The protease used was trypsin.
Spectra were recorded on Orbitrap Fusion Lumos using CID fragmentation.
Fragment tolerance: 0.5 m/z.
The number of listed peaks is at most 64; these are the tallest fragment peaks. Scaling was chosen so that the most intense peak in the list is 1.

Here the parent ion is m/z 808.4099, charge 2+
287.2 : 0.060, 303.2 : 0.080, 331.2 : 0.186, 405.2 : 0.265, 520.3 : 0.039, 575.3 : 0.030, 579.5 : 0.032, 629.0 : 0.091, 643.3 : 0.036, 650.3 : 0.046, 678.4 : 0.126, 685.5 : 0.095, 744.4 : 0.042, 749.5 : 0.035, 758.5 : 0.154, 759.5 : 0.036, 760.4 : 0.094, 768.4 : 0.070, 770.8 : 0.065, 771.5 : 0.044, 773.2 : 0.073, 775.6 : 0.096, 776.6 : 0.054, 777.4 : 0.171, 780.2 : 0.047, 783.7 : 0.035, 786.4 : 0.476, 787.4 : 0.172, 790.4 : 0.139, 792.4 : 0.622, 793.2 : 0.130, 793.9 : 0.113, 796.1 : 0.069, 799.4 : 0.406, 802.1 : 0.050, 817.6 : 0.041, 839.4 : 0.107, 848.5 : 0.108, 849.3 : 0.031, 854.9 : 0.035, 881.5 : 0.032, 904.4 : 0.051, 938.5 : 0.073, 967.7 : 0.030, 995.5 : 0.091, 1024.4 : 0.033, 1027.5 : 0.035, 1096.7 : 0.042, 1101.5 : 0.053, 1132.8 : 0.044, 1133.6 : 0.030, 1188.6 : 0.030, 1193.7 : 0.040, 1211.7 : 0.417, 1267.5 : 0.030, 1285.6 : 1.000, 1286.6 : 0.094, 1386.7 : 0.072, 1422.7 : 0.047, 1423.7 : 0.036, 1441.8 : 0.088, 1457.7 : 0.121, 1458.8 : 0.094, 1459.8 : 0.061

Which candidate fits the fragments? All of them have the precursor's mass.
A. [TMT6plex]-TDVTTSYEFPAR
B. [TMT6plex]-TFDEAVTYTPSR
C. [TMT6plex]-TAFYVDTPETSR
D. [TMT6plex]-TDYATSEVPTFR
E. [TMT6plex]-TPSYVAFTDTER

The answer is E. b and y ions matched: 4 for A, 5 for B, 6 for C, 7 for D and 17 for E.

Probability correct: 0.99
Explained peaks: 1285.6 y11, 1211.7 b9, 799.4 p-18(2+), 405.2 y3, 331.2 b1, 777.4 b5, 678.4 b4, 848.5 b6, 839.4 y7, 1286.6 y11 13C, 760.4 b5-17, 995.5 b7, 1441.8 b11, 303.2 a1, 938.5 y8, 768.4 y6, 287.2 y2-17, 1101.5 y9, 650.3 a4, 1096.7 b8, 1193.7 b9-18, 520.3 y4, 643.3 y11(2+), 749.5 a5, 849.3 b6 13C, 1188.6 y10, 1267.5 y11-18